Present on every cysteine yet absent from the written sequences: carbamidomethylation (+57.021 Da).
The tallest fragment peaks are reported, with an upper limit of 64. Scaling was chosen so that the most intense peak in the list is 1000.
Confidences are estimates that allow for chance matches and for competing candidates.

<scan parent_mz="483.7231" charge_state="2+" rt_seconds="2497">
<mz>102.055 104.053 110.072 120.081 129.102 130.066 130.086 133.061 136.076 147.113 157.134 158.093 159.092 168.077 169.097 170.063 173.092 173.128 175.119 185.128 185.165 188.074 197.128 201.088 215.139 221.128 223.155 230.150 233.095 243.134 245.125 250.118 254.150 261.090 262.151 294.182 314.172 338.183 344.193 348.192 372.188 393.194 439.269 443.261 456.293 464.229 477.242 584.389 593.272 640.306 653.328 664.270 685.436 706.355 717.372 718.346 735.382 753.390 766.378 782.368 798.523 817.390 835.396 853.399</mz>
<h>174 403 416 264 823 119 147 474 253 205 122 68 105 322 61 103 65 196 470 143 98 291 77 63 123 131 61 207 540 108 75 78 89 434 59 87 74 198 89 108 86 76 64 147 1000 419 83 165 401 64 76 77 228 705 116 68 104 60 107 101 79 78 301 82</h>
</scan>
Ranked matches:
- MELEAMSR (confidence 99%)
Modified residues: none
Monoisotopic mass: 965.4310 Da
Precursor mass error: +0.6 ppm
Share of listed intensity explained: 34%
Bond coverage: 7 of 7
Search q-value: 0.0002
Fragment assignments: 706.355 is y6, 233.095 is a2, 175.119 is y1, 261.090 is b2, 464.229 is y4, 104.053 is imm(M), 593.272 is y5, 835.396 is y7, 102.055 is imm(E), 817.390 is y7-H2O, 393.194 is y3, 245.125 is y2-NH3, 314.172 is LEA internal, 158.093 is y1-NH3, 262.151 is y2

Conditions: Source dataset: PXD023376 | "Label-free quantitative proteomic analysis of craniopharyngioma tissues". organism=Homo sapiens. Experimental condition: material: tumor tissue; clinical group: papillary craniopharyngioma. Proteins were proteolysed with trypsin. How were the spectra acquired? On Q Exactive Plus, using HCD.